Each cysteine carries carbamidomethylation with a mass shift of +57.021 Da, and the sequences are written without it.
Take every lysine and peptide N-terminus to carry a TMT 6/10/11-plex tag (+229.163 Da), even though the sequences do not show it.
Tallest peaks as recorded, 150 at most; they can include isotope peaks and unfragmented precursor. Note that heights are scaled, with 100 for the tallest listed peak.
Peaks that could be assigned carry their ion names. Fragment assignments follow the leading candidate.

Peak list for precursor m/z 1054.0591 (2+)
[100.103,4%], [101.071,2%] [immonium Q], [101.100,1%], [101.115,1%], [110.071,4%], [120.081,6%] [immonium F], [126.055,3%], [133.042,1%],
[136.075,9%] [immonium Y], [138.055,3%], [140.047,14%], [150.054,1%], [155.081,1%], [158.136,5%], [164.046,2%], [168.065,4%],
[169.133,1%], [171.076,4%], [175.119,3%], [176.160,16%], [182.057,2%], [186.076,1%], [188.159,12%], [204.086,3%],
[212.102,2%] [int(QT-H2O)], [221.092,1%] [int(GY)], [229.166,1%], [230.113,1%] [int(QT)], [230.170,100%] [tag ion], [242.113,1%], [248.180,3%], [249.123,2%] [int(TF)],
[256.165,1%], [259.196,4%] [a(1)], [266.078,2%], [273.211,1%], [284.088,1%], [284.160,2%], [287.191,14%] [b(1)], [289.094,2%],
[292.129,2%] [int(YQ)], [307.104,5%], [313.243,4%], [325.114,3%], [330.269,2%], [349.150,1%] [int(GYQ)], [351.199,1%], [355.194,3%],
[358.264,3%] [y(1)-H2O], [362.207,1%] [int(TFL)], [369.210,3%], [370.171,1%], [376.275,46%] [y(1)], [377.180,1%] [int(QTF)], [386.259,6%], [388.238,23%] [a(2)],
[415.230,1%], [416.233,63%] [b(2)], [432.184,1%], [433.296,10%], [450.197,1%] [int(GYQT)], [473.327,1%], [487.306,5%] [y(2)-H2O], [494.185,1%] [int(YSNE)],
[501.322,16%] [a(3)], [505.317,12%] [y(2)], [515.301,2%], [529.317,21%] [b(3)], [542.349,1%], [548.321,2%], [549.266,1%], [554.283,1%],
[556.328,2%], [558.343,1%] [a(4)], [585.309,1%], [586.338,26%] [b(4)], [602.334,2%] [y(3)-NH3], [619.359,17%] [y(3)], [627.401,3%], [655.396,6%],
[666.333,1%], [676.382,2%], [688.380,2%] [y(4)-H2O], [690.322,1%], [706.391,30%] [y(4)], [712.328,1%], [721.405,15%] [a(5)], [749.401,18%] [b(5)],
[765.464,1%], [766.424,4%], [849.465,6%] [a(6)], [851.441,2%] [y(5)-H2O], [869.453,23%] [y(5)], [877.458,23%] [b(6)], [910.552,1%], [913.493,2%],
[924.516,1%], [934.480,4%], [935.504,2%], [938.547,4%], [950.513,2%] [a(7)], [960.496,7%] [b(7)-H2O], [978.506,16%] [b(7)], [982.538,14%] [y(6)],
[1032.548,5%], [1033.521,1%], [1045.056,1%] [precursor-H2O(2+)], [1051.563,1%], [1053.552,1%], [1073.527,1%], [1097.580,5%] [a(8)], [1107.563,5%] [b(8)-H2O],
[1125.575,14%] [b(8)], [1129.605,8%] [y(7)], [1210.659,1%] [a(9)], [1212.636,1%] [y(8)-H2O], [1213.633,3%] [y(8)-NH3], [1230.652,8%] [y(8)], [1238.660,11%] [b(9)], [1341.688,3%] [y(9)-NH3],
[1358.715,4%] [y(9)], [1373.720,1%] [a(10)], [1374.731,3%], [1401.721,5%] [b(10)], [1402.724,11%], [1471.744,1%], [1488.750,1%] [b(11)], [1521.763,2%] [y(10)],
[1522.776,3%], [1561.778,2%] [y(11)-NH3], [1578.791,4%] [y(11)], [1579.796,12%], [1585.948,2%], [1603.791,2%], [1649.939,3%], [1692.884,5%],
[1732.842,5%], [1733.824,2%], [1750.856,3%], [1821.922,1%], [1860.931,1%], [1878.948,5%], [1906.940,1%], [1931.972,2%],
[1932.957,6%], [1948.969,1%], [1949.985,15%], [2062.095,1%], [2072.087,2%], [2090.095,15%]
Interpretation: GEIGYQTFLYSNEK
Confidence: 99%
Other contenders: none
Mods: only the fixed ones
Molecular formula: C91[13C]8H149N19[15N]2O29
Monoisotopic mass: 2106.1039 Da
Error: -0.1 ppm
Explained intensity: 68%
Backbone bonds with an ion: 13 of 13
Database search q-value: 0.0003
Protein: Coiled-coil domain-containing protein 22 homolog (v1g180167, A7RNG8)
Protein's organism: Nematostella vectensis

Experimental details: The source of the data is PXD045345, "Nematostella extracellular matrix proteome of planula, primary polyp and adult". Source organism: Nematostella vectensis. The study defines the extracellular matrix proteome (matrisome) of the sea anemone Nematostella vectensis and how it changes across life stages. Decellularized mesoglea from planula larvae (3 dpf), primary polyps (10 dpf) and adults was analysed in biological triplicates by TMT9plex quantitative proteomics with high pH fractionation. Experimental condition: material: decellularized mesoglea (extracellular matrix). The digest was prepared with trypsin. The mass spectrometer was Q Exactive.